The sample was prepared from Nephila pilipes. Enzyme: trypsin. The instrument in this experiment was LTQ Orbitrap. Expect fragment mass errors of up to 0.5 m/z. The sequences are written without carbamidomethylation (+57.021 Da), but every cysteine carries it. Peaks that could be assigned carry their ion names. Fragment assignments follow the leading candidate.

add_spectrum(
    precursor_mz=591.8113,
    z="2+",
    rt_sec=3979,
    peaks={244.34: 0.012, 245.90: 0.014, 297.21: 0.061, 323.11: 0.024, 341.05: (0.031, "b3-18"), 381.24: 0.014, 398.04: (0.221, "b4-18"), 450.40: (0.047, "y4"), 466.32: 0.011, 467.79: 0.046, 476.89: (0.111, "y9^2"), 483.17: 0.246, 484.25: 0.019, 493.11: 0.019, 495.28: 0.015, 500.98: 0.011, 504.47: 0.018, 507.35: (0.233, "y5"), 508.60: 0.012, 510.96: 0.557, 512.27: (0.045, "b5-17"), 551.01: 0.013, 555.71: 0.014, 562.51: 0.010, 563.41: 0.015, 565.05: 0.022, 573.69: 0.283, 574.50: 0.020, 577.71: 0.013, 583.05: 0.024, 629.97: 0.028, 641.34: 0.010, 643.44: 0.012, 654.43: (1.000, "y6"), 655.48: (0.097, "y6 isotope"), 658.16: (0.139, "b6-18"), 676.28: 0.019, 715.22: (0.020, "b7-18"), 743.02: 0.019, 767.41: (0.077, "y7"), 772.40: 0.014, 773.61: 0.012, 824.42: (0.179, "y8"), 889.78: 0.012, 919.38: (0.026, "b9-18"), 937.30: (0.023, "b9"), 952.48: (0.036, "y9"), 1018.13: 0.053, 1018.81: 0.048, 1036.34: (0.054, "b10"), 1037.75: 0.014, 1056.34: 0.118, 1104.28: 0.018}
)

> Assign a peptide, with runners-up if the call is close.
ETQGIFGGFVK, 99%

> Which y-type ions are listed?
y4, y5, y6, y7, y8 and y9.

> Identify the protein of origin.
Uncharacterized protein (NPIL_674331, A0A8X6TQM9), residues 15 to 25.

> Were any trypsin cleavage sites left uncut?
Missed cleavages: none.

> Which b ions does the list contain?
b9 and b10.